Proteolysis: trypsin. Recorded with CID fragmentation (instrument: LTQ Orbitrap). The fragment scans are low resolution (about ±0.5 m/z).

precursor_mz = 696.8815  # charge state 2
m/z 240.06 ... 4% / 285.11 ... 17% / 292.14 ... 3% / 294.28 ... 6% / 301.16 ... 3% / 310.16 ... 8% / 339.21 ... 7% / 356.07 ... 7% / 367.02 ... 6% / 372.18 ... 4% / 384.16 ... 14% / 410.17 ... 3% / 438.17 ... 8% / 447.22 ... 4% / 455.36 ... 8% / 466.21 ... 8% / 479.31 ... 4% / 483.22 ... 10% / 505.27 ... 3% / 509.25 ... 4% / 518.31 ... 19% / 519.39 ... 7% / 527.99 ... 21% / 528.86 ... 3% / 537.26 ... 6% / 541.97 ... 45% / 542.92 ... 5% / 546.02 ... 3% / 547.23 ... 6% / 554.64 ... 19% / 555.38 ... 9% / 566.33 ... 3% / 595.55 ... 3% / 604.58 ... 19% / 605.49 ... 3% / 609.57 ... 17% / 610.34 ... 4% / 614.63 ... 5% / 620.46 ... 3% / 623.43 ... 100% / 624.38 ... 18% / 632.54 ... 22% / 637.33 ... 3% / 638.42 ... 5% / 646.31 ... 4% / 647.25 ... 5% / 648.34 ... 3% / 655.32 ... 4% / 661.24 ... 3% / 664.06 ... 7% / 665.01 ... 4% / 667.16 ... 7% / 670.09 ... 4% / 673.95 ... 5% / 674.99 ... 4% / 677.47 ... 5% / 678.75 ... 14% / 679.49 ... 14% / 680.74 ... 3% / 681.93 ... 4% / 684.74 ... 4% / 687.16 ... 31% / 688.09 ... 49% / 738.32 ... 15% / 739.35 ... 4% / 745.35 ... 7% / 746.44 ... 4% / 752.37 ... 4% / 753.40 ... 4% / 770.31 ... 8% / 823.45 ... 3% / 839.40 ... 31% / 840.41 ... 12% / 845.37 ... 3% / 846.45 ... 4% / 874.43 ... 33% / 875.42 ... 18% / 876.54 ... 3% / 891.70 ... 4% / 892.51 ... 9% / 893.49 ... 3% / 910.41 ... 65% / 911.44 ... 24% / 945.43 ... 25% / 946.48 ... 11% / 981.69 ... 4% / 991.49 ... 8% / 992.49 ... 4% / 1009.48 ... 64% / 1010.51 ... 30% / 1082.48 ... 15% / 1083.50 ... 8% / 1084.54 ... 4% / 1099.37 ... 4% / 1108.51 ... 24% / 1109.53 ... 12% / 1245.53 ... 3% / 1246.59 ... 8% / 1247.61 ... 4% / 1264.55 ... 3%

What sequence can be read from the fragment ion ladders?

Precursor m/z 696.8815, charge 2+, neutral mass 1391.748 Da.

y series read C-terminus first; origin at water plus a proton (19.018):
y2 294.28: +275.26 = a gap (could be F + K/Q, or K/Q + M(+15.99), in either order)
y4 479.31: +185.03 = a gap (could be A + N, or G + K/Q, in either order)
y5 566.33: +87.02 = S
y6 623.43: +57.10 = G
y7 738.32: +114.89 = D
y8 839.40: +101.08 = T
y9 910.41: +71.01 = A
y10 1009.48: +99.07 = V
y11 1108.51: +99.03 = V
From the final y ion to the whole peptide (MH+): 284.25 = a gap (could be F + H, or H + M(+15.99), or K/Q + R, in either order)

The b ions, taken from the N-terminus, build up from a proton (1.007):
b ion 285.11: +284.10 = a gap (could be F + H, or H + M(+15.99), or K/Q + R, in either order)
b ion 384.16: +99.05 = V
b ion 483.22: +99.06 = V
b ion 655.32: +172.10 = a gap (could be A + T, or D + G, in either order)
b ion 770.31: +114.99 = D
b ion 1246.59: +476.28 = a gap of unknown composition
End of the b ladder to MH+ - H2O: 128.16 = K/Q

Between the cleavages of b 1246.59 and y 294.28, by the precursor mass: 147.11 = F

Combined: [284.10 Da]VVATDGS[185.03 Da]F(K/Q). These steps give only the mass of each gap.

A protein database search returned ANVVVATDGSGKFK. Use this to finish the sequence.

Gap 284.10 -> ANV (284.148)
Gap 185.03 -> GK (185.116)
The whole peptide comes to 1391.741 Da, against 1391.748 measured.

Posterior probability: 99%
Fragment matches: y2 +FK = 294.28, y4 +GK = 479.31, y5 +S = 566.33, y6 +G = 623.43, y7 +D = 738.32, y8 +T = 839.40, y9 +A = 910.41, y10 +V = 1009.48, y10(2+) = 505.27, y11 +V = 1108.51, y12(2+) +V = 604.58, b3 +ANV = 285.11, b4 +V = 384.16, b5 +V = 483.22, b7 +AT = 655.32, b8 +D = 770.31, b13 = 1246.59, y10-18 = 991.49, b5-17 = 466.21, b6-17 = 537.26, b7-18 = 637.33, b8-18 = 752.37, b8-17 = 753.40, b12-17 = 1082.48, parent-18(2+) = 688.09, y6 isotope = 624.38, y7 isotope = 739.35, y8 isotope = 840.41, y9 isotope = 911.44, y10 isotope = 1010.51, b12-17 isotope = 1083.50, y11 isotope = 1109.53, b13 isotope = 1247.61